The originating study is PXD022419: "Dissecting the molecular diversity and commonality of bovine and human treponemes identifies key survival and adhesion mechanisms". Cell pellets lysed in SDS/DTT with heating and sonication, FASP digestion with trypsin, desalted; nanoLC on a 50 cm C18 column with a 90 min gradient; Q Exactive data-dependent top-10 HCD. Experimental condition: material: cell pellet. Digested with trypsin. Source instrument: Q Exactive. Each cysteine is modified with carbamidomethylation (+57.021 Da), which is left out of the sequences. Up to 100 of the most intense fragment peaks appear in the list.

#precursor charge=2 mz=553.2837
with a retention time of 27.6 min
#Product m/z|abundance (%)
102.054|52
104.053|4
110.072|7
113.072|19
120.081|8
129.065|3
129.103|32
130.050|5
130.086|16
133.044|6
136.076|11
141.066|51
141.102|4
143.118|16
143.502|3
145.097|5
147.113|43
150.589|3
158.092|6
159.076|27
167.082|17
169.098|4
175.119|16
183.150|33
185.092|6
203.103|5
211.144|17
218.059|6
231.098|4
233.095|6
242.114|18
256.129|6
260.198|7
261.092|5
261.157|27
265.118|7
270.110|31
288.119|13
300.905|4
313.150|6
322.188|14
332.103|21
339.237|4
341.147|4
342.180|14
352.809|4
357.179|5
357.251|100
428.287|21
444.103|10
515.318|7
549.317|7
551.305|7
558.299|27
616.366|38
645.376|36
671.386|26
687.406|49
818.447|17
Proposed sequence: GTEMATSAPIK
Estimated probability: 99%
Elemental formula: C46H80N12O17S | Intensity explained: 62% | From protein: FecR protein domain-containing protein (HMPREF9195_01861, A0AA87TEE5) | Residues the ladder does not order: G1-T2
Labelled peaks: y1 (147.11) | y2 (260.20) | y3 (357.25) | y4 (428.29) | y5 (515.32) | y6 (616.37) | y7 (687.41) | y8 (818.45) | b2 (159.08) | b3 (288.12) | y1-18 (129.10) | y1-17 (130.09) | y3-18 (339.24) | b2-18 (141.07) | b3-18 (270.11) | int(AP-28) (141.10) | int(AP) (169.10) | int(PI-28) (183.15) | int(TE-28) (203.10) | int(PI) (211.14) | int(TE) (231.10) | int(EM-28) (233.10) | int(SAP) (256.13) | int(EM) (261.09) | int(TSAP) (357.18) | imm E (102.05) | imm M (104.05)